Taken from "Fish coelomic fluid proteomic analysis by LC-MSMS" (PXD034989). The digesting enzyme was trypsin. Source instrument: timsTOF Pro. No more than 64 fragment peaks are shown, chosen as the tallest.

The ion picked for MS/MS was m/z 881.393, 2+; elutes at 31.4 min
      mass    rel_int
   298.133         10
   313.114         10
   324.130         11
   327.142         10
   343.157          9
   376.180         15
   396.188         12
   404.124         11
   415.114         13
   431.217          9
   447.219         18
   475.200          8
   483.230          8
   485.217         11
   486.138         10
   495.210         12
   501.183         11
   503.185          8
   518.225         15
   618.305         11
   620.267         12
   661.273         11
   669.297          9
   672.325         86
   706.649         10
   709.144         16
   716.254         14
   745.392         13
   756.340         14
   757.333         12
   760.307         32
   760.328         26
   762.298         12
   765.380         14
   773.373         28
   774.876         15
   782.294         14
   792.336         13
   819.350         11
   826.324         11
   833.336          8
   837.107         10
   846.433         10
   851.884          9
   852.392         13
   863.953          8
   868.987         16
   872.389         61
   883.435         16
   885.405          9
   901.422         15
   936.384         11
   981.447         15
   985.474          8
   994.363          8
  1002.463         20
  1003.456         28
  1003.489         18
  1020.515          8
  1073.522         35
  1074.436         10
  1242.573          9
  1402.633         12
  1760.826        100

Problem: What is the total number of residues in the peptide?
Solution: The peptide is 15 residues long.

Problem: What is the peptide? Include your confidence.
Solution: VNEC(cam)WATQTPQANDK
Confidence: almost certain, 99%

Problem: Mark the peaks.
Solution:
  343.157 b3
  376.180 y3
  404.124 int NEC(cam)
  447.219 y4
  503.185 b4
  672.325 y6
  756.340 y7-NH3
  760.307 b6
  773.373 y7
  872.389 precursor-H2O++
  883.435 y8-H2O
  901.422 y8
  985.474 y9-NH3
  1002.463 y9
  1073.522 y10
  1242.573 y11-NH3
  1402.633 y12-NH3

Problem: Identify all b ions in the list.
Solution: b3, b4 and b6.

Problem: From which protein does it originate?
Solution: Pancreatic secretory granule membrane major glycoprotein GP2-like (LOC113043219, A0A6P6JCS8, Carassius auratus), residues 238 to 252 (not unique: other genes encoding it, 2).

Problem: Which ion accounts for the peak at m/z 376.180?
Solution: m/z 376.180 corresponds to y3, i.e. the last 3 residues (NDK), charge 1+.

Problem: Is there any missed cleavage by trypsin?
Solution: Count: 0.